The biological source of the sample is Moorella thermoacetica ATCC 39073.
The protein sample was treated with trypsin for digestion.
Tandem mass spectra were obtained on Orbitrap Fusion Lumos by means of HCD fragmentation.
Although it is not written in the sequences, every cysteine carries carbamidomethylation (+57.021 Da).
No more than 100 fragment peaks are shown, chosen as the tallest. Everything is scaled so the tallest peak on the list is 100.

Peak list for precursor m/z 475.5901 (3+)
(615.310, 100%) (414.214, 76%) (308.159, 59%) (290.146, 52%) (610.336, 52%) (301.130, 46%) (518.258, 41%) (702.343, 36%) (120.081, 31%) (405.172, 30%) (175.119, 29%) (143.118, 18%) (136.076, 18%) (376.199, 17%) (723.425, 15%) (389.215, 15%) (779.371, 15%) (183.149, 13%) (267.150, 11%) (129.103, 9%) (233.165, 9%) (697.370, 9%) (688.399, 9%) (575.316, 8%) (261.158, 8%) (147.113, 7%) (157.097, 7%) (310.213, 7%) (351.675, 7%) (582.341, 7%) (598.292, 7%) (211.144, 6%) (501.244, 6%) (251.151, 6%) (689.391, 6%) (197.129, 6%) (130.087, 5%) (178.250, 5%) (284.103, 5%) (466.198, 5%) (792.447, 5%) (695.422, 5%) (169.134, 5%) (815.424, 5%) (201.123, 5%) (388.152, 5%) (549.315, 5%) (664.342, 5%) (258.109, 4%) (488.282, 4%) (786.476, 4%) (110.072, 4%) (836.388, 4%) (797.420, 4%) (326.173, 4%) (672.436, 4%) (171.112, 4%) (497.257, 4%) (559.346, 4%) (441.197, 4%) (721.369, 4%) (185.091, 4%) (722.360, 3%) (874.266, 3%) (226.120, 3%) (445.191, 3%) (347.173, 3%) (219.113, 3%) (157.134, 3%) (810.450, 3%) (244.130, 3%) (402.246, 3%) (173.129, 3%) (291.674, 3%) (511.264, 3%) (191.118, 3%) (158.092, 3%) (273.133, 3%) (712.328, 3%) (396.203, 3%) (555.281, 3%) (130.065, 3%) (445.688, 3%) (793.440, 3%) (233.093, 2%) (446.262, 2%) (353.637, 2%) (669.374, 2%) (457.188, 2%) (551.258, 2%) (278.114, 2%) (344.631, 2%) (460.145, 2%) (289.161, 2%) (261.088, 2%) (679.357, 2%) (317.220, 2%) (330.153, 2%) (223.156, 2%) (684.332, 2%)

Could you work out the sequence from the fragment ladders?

From precursor m/z 475.5901 and charge 3+, the neutral mass comes to 1423.748 Da.

The y series goes from the C-terminus, and its starting value is water plus a proton (19.018):
y1 175.119: +156.101 = R
y2 290.146: +115.027 = D
y3 405.172: +115.026 = D
y4 518.258: +113.086 = L/I
y5 615.310: +97.052 = P
y6 702.343: +87.033 = S
y7 815.424: +113.081 = L/I
MH+ - last y ion: 609.33 = a stretch that the mass alone does not identify

We read the b series from the N-terminus, starting from a proton (1.007):
b2 301.130: +300.123 = perhaps H + Y, or N + W (order unknown)
b3 414.214: +113.084 = L/I
b4 511.264: +97.050 = P
b5 610.336: +99.072 = V
b6 723.425: +113.089 = L/I
b7 810.450: +87.025 = S

Partial sequence: [gap 300.123]LPVLSPLDDR. L = Leu or Ile.

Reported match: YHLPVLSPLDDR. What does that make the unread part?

300.123 = YH (calculated 300.122)
Total: 1423.746 Da calculated, 1423.748 Da from the precursor.

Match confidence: 0.99
Annotated peaks:
175.12: y1
290.15: y2
405.17: y3
518.26: y4
615.31: y5
308.16: y5++
702.34: y6
351.68: y6++
815.42: y7
301.13: b2
414.21: b3
511.26: b4
610.34: b5
723.43: b6
810.45: b7
158.09: y1-NH3
684.33: y6-H2O
797.42: y7-H2O
396.20: b3-H2O
792.45: b7-H2O
273.13: a2
582.34: a5
695.42: a6
157.10: SP-CO internal
169.13: PV-CO internal
173.13: LS-CO internal
183.15: LP-CO internal
185.09: SP internal
197.13: PV internal
201.12: LS internal
211.14: LP internal
223.16: HL-CO internal
251.15: HL internal
310.21: LPV internal
326.17: PLD internal
441.20: PLDD internal
110.07: immonium H
136.08: immonium Y
Probable second peptide in the scan: GLDDFLNR, 2+, precursor 475.24. Ions: b2 171.11, y2 289.16, y3 402.25, y4 549.32, y5 664.34, y6 779.37